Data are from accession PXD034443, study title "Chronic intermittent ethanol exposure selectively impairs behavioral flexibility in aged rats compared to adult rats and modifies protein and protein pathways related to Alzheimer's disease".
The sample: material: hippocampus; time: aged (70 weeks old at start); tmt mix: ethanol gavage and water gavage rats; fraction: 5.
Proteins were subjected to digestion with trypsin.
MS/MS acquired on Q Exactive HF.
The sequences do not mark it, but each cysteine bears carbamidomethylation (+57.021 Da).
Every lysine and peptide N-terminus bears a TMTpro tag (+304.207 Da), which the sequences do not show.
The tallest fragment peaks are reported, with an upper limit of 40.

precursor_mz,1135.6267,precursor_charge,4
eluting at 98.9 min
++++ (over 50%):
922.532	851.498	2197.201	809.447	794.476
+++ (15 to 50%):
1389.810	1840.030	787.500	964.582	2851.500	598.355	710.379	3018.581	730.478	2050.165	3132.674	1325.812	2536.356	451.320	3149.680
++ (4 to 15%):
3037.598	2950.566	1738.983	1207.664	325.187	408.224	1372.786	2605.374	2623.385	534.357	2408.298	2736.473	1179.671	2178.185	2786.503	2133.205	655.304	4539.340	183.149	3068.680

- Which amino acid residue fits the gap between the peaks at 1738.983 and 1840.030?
  The gap equals 101.047 and corresponds to threonine (T), which has a residue mass of 101.048.

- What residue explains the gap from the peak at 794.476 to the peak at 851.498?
  The observed gap, 57.022, agrees with the residue mass of glycine (G), 57.021.

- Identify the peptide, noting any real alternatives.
  NSFGVIPSTPLAIHTPLM(ox)PNQSIDVSLPLNTLGPVM(ox)K
Certainty: 0.99

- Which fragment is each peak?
  325.187 -> int(PLN), 451.320 -> y1, 534.357 -> y2-64, 598.355 -> y2, 655.304 -> int(PNQSID), 710.379 -> b4, 730.478 -> y4-64, 787.500 -> y5-64, 794.476 -> y4, 809.447 -> b5, 851.498 -> y5, 922.532 -> b6, 964.582 -> y6, 1179.671 -> y8, 1207.664 -> b9, 1325.812 -> y10-64, 1372.786 -> y10-17, 1389.810 -> y10, 1738.983 -> b14, 1840.030 -> b15, 2050.165 -> b17, 2133.205 -> b18-64, 2197.201 -> b18, 2408.298 -> b20, 2536.356 -> b21, 2605.374 -> b22-18, 2623.385 -> b22, 2736.473 -> b23, 2851.500 -> b24, 2950.566 -> b25, 3037.598 -> b26, 3132.674 -> b27-18

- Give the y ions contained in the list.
  y1, y2, y4, y5, y6, y8 and y10.

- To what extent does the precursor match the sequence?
  Referenced to the computed m/z of 1135.6267, the error is 0.0 ppm.

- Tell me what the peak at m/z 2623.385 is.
  m/z 2623.385 represents b22, namely the first 22 residues (NSFGVIPSTPLAIHTPLMPNQS), charge 1+.